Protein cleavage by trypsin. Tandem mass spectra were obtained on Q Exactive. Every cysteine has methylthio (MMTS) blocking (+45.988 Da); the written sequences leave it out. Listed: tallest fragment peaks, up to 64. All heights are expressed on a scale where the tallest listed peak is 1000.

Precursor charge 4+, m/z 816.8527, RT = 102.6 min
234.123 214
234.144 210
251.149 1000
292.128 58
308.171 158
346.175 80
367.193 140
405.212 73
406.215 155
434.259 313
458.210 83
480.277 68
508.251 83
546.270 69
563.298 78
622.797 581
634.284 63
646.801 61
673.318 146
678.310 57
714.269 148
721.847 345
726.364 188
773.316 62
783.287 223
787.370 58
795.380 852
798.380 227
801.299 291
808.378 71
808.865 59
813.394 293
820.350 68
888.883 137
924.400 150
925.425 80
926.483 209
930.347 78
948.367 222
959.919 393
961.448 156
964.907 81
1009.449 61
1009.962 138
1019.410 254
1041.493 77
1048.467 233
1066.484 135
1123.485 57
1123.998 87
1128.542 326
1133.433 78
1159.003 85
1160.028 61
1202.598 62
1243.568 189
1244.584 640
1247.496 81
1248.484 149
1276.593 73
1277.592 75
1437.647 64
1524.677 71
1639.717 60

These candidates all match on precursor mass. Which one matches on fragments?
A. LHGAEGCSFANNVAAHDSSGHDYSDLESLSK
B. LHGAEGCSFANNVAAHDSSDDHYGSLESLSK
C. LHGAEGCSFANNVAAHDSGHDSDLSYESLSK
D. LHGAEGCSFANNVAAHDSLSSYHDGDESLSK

C
Count the b and y ions that match: 25 for A, 24 for B, 30 for C and 24 for D.

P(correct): 99%
Assigned peaks: 234.144 y2 | 251.149 b2 | 308.171 b3 | 434.259 y4 | 508.251 b5 | 546.270 y5-NH3 | 563.298 y5 | 673.318 y19(3+) | 714.269 b7 | 726.364 y6 | 783.287 b8-H2O | 795.380 y7-H2O | 801.299 b8 | 813.394 y7 | 820.350 y15(2+) | 888.883 y16(2+) | 924.400 y17(2+) | 926.483 y8 | 930.347 b9-H2O | 948.367 b9 | 959.919 y18(2+) | 1009.449 y19(2+) | 1019.410 b10 | 1041.493 y9 | 1066.484 y20(2+) | 1123.485 y21(2+) | 1128.542 y10 | 1133.433 b11 | 1159.003 y22(2+) | 1243.568 y11 | 1247.496 b12 | 1437.647 y13 | 1524.677 y14 | 1639.717 y15